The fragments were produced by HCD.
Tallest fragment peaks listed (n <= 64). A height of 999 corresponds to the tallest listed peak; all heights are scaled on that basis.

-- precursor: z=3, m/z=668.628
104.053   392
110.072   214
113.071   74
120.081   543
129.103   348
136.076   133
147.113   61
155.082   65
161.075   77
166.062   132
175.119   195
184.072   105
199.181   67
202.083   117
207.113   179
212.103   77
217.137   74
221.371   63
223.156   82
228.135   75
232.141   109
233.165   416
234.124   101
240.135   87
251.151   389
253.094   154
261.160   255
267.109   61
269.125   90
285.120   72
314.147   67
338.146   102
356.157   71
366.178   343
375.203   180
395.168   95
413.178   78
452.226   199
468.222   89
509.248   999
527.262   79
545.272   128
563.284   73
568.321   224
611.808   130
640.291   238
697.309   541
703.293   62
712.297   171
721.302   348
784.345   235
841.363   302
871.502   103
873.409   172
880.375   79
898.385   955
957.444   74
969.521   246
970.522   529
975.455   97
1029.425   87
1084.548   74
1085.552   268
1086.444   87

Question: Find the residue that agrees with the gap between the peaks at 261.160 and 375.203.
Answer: Taking the difference yields 114.043, in agreement with asparagine (N), residue mass 114.043.

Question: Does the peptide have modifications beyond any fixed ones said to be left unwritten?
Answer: Nope.

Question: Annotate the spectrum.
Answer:
509.248 y5
898.385 y10
120.081 imm. F
697.309 y7
233.165 a2
104.053 imm. M
721.302 y17^2+
841.363 y9
261.160 b2
640.291 y6
784.345 y8
452.226 y4
175.119 y1
375.203 b3
712.297 y17-H2O^2+
136.076 imm. Y
545.272 b5-H2O
202.083 int. NS
232.141 y2
184.072 int. NS-H2O
975.455 b11
269.125 int. PGGG
1086.444 y12
1029.425 y11
880.375 y10-H2O
413.178 int. PGGGSG
212.103 int. PGG
228.135 int. LN
957.444 b11-H2O
563.284 b5
356.157 int. PGGGS
155.082 int. PG

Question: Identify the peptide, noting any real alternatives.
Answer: FLNSTPGGGSGMGGSGMGGYGR (near certain)

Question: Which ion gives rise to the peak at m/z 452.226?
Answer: m/z 452.226 is due to y4, that is, the last 4 residues (GYGR), charge 1+.

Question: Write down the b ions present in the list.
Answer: b2, b3, b5 and b11.

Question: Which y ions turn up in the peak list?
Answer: y1, y2, y4, y5, y6, y7, y8, y9, y10, y11, y12 and y17.

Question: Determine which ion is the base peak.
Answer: You are looking at y5 at m/z 509.248, which corresponds to the last 5 residues (GGYGR), charge 1+.